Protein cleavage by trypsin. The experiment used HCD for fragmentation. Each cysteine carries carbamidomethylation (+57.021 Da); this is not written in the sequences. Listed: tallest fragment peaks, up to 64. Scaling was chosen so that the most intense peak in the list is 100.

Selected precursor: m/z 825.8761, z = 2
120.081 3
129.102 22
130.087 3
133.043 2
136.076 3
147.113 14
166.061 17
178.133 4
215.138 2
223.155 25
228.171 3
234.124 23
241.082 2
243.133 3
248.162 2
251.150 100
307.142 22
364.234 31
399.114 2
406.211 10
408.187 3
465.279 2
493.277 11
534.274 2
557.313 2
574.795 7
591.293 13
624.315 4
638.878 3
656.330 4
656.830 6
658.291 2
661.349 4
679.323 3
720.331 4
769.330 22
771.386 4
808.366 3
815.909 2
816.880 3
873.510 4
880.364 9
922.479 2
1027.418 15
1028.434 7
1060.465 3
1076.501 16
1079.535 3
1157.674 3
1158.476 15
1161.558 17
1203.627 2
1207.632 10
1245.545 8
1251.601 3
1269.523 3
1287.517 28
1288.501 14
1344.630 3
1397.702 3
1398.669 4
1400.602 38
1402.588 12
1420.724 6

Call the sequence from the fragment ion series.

Since the precursor at m/z 825.8761 has charge 2+, its neutral mass is 1649.738 Da.

y ladder, starting at 19.018 for water plus a proton, read from the C-terminus:
y1 147.113: +128.095 = K
y2 307.142: +160.029 = C(+57.02)
y3 406.211: +99.069 = V
y4 534.274: +128.063 = Q
y5 591.293: +57.019 = G
y6 720.331: +129.038 = E
y7 880.364: +160.033 = C(+57.02)
y9 1158.476: +278.112 = maybe F + M; order not shown
y10 1287.517: +129.041 = E
y11 1400.602: +113.085 = L/I
The gap from the last y ion to the whole peptide (MH+) is 250.14, which corresponds to maybe H + L/I; order not shown

b ladder (N-terminus first), start = proton (1.007):
b2 251.150: +250.143 = maybe H + L/I; order not shown
b3 364.234: +113.084 = L/I
b4 493.277: +129.043 = E
b5 624.315: +131.038 = M
b6 771.386: +147.071 = F
b8 1060.465: +289.079 = maybe C(+57.02) + E; order not shown
b10 1245.545: +185.080 = maybe A + N, or G + Q; order not shown
From the final b ion to the full peptide (MH+, water subtracted): 387.19 = a gap, left open

These steps get as far as [250.143 Da]LEMFCEGQVCK, leaving the gaps open. L stands for leucine or isoleucine, which have the same mass.

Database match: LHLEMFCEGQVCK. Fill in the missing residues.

250.143: LH, 250.143 by calculation
Total: 1649.736 Da calculated, 1649.738 Da from the precursor.

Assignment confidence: very strong
What each peak is: 251.150 b2, 1400.602 y11, 364.234 b3, 1287.517 y10, 223.155 a2, 307.142 y2, 769.330 y12++, 129.102 y1-H2O, 1158.476 y9, 147.113 y1, 591.293 y5, 493.277 b4, 406.211 y3, 880.364 y7, 1245.545 b10, 624.315 b5, 720.331 y6, 771.386 b6, 816.880 p-H2O++, 130.087 y1-NH3, 243.133 internal LE, 120.081 immonium F, 1269.523 y10-H2O, 1060.465 b8, 133.043 immonium C(cam), 215.138 internal LE-CO, 534.274 y4, 465.279 a4